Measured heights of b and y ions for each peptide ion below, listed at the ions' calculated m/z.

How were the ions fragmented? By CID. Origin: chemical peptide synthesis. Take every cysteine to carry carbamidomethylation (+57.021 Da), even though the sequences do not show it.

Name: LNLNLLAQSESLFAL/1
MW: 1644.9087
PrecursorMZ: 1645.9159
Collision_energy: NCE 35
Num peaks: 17
681.429 2 b6
752.466 2 b7
766.398 3 y7
880.525 9 b8
894.457 5 y8
965.494 9 y9
967.557 7 b9
1078.578 9 y10
1096.600 14 b10
1183.632 12 b11
1191.662 3 y11
1296.716 48 b12
1305.705 1 y12
1418.789 2 y13
1443.784 87 b13
1514.821 100 b14
1532.832 8 y14

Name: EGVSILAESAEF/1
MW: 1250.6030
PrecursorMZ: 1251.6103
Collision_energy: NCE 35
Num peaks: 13
486.256 2 b5
582.241 3 y5
599.340 6 b6
653.278 8 y6
670.377 10 b7
766.362 12 y7
799.420 17 b8
879.446 3 y8
886.452 28 b9
957.489 29 b10
966.478 3 y9
1086.531 100 b11
1122.568 2 y11

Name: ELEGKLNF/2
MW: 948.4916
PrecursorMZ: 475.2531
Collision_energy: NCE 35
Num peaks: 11
166.086 67 y1
243.134 12 b2
280.129 33 y2
354.190 92 y6 2+
372.177 8 b3
393.213 38 y3
410.732 12 y7 2+
521.308 8 y4
578.330 100 y5
707.372 38 y6
784.420 12 b7

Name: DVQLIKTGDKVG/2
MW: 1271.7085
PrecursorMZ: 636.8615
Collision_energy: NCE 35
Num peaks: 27
215.103 7 b2
288.653 1 y6 2+
303.203 5 y3
343.161 33 b3
399.740 4 b7 2+
409.243 2 y8 2+
418.230 3 y4
428.250 6 b8 2+
456.245 47 b4
465.785 4 y9 2+
475.251 5 y5
485.764 5 b9 2+
529.814 42 y10 2+
549.811 15 b10 2+
569.329 38 b5
576.299 25 y6
579.348 27 y11 2+
599.346 100 b11 2+
704.394 45 y7
798.472 12 b7
817.478 39 y8
855.493 17 b8
930.562 21 y9
970.520 19 b9
1058.620 6 y10
1098.615 13 b10
1157.689 6 y11

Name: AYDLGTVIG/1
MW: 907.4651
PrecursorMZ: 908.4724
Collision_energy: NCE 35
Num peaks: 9
446.261 1 y5
463.219 2 b4
520.240 2 b5
559.345 2 y6
621.288 8 b6
674.372 5 y7
720.356 87 b7
833.440 100 b8
837.435 2 y8